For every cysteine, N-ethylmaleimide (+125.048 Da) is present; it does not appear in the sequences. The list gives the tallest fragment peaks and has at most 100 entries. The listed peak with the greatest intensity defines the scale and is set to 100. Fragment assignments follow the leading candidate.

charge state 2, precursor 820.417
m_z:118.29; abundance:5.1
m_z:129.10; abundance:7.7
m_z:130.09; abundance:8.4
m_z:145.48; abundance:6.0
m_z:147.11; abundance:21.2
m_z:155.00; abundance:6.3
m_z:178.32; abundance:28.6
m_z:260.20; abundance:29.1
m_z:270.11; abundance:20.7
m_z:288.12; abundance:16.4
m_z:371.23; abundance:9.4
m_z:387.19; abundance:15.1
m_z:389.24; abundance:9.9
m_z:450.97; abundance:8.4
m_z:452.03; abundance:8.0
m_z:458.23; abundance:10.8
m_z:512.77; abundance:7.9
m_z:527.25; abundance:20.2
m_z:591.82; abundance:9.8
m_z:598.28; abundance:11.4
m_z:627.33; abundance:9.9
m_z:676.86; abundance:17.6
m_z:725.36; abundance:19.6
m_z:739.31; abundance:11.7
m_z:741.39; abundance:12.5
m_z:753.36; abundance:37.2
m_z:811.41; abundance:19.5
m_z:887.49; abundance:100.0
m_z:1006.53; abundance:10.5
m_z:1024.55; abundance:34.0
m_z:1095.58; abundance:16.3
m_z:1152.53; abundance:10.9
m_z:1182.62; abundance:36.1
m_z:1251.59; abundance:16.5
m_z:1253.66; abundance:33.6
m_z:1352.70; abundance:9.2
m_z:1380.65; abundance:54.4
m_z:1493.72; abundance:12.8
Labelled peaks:
147.11 → y1
260.20 → y2
389.24 → y3
887.49 → y8
1024.55 → y9
512.77 → y9^2
1095.58 → y10
1182.62 → y11
591.82 → y11^2
1253.66 → y12
627.33 → y12^2
1352.70 → y13
676.86 → y13^2
741.39 → y14^2
288.12 → b3
387.19 → b4
458.23 → b5
753.36 → b8
1152.53 → b12
1251.59 → b13
1380.65 → b14
1493.72 → b15
129.10 → y1-H2O
130.09 → y1-NH3
371.23 → y3-H2O
1006.53 → y9-H2O
270.11 → b3-H2O
527.25 → b6-H2O
598.28 → b7-H2O
725.36 → a8
811.41 → precursor-H2O^2
Candidates:
1. ASEVASAHPTSNVEIK [very high, 99%]
Modifications: none
Elemental formula: C69H114N20O26
Monoisotopic mass: 1638.8213 Da
Backbone bonds with an ion: 11 of 15
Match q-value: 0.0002
Precursor neutral mass: 1638.819 Da
Order not shown by the fragments: A1-S2, P9-N12

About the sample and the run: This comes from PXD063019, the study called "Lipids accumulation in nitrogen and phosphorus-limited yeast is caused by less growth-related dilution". The study's record names Yarrowia lipolytica and Rhodotorula toruloides. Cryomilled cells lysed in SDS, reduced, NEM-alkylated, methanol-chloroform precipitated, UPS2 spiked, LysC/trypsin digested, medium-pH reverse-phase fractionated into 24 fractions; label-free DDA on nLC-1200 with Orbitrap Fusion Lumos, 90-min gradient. Cleaved with trypsin. Acquired with HCD fragmentation.